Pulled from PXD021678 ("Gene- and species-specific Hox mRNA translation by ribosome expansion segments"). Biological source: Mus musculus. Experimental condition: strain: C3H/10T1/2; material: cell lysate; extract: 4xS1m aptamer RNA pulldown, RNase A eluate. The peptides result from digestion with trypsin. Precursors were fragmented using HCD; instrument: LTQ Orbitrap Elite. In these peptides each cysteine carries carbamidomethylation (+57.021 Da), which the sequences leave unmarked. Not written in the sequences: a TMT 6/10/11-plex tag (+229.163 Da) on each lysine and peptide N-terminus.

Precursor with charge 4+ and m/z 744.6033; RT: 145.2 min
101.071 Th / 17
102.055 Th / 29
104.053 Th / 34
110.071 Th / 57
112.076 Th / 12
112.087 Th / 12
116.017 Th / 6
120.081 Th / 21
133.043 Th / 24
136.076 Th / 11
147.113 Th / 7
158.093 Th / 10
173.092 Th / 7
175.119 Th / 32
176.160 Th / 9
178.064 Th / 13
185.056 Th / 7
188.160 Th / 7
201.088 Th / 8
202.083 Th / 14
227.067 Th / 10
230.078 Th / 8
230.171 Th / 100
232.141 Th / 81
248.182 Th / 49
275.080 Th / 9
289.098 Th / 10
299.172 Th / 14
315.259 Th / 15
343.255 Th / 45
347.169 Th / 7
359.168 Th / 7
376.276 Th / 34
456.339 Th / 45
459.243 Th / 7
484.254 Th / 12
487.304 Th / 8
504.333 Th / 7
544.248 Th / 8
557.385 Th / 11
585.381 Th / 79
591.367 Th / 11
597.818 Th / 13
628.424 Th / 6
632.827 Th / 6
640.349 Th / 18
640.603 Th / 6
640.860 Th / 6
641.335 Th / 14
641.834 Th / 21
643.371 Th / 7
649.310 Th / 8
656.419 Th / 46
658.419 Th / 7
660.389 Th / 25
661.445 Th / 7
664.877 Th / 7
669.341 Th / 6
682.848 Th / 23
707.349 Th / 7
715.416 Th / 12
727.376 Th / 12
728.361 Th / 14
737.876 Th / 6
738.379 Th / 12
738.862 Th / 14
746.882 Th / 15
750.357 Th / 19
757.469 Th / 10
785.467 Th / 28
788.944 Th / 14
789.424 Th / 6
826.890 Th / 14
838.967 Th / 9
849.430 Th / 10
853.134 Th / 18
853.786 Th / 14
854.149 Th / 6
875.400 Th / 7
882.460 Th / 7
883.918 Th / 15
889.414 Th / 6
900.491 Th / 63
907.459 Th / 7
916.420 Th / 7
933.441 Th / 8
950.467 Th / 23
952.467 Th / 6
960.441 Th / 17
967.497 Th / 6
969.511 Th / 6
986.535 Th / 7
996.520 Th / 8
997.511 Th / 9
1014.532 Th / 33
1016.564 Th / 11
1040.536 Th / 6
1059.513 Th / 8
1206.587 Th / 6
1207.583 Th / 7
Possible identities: {"LIEAEDNMNCQM(ox)SNITVTYRDGR": "55%", "LIEAEDNM(ox)NCQMSNITVTYRDGR": "40%"}
From protein: Small nuclear ribonucleoprotein Sm D3 (Snrpd3, P62320)
Position in protein: 32-54
Peak assignments for the leading candidate: immonium Q (101.071), immonium E (102.055), immonium M (104.053), immonium R-NH3 (112.087), immonium C(cam) (133.043), immonium Y (136.076), y1-NH3+ (158.093), int. EA-CO (173.092), y1+ (175.119), int. EA (201.088), int. SN (202.083), int. DN (230.078), whole tag (230.171), y2+ (232.141), int. NC (275.080), int. CQ (289.098), a1+ (315.259), b1+ (343.255), y3+ (347.169), b2+ (456.339), y8++ (484.254), a3+ (557.385), b3+ (585.381), y10++ (597.818), a4+ (628.424), y11++ (641.335), y11++ isotope (641.834), y5-NH3+ (649.310), b4+ (656.419), y6-NH3+ (750.357), a5+ (757.469), b5+ (785.467), y7-NH3+ (849.430), b6+ (900.491), y8-NH3+ (950.467), y8+ (967.497), a7+ (986.535), b7-H2O+ (996.520), b7-NH3+ (997.511), b7+ (1014.532)